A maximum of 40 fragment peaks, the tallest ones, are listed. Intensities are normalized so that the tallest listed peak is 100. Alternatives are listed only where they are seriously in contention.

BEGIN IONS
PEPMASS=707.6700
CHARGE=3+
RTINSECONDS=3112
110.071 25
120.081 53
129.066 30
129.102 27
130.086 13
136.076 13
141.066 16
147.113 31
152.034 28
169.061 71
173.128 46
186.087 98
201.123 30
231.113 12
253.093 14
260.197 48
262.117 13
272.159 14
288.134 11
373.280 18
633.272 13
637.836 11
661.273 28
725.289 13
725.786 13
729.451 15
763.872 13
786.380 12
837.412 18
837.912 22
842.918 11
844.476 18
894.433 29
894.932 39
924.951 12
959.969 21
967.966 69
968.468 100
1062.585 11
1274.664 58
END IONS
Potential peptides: {"GQFNFDHPDAFDNELILK as its M+1 isotope": "65%", "GQFN(deam)FDHPDAFDNELILK": "25%"}
Protein match: Uridine-cytidine kinase 2 (UCK2, Q9BZX2); Protein positions: 79-96; Observed mass: 2119.988 Da (M+1 peak)
Peak assignments, assuming the first:
110.071 imm. H
120.081 imm. F
129.102 y1-H2O
130.086 y1-NH3
147.113 y1
169.061 b2-NH3
186.087 b2
253.093 int. DH
260.197 y2
262.117 int. FN
373.280 y3
637.836 y11^2
729.451 y6
763.872 y13^2
837.412 y14^2
837.912 y14^2 iso1
844.476 y7
894.433 y15^2
894.932 y15^2 iso1
967.966 y16^2
968.468 y16^2 iso1
1062.585 y9
1274.664 y11

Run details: Organism: Homo sapiens. Proteins were proteolysed with trypsin. Fragmentation method: HCD.